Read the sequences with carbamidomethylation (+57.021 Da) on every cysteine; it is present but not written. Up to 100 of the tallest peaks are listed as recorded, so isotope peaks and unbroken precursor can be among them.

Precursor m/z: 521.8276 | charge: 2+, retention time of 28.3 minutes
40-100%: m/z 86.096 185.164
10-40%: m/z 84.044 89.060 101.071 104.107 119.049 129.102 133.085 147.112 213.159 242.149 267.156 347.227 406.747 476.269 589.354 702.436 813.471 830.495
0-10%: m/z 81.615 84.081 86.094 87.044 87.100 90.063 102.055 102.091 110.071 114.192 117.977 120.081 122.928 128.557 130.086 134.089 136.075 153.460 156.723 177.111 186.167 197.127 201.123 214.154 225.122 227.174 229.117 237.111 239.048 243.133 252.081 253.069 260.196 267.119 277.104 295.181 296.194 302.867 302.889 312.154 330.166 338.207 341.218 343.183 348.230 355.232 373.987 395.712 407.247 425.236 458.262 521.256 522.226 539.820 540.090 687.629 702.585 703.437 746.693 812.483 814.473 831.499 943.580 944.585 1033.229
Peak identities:
84.044,imm. E-18
84.081,imm. K-17
86.096,imm. L/I
87.100,imm. L/I 13C
101.071,imm. Q
102.055,imm. E
129.102,y1-18
130.086,y1-17
147.112,y1
185.164,a2
186.167,a2 13C
201.123,internal-SL
213.159,b2
214.154,internal-LQ-28
225.122,internal-LE-18
227.174,internal-LL
242.149,internal-LQ
243.133,internal-LE
260.196,y2
295.181,y5^2
312.154,internal-LES-18
330.166,internal-LES
341.218,b3
347.227,y3
348.230,y3 13C
355.232,internal-LQL
406.747,y7-18^2
407.247,y7-18^2 13C
458.262,y4-18
476.269,y4
589.354,y5
702.436,y6
703.437,y6 13C
812.483,y7-18
813.471,y7-17
814.473,y7-17 13C
830.495,y7
831.499,y7 13C
943.580,y8
944.585,y8 13C
Plausible peptides: {"VLQLLESLK": "very high"}
Elemental formula: C48H87N11O14; Precursor mass error: -2.6 ppm; Matched intensity: 71%; Bonds covered: 8 of 8; Protein's organism: Mus musculus; Measured neutral mass: 1041.641 Da

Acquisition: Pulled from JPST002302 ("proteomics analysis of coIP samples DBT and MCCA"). The sample was prepared from Mus musculus. Sample details: treatment: anti-DBT antibody pull-down. Digestion was done with trypsin. Precursors were fragmented using HCD; instrument: Q Exactive.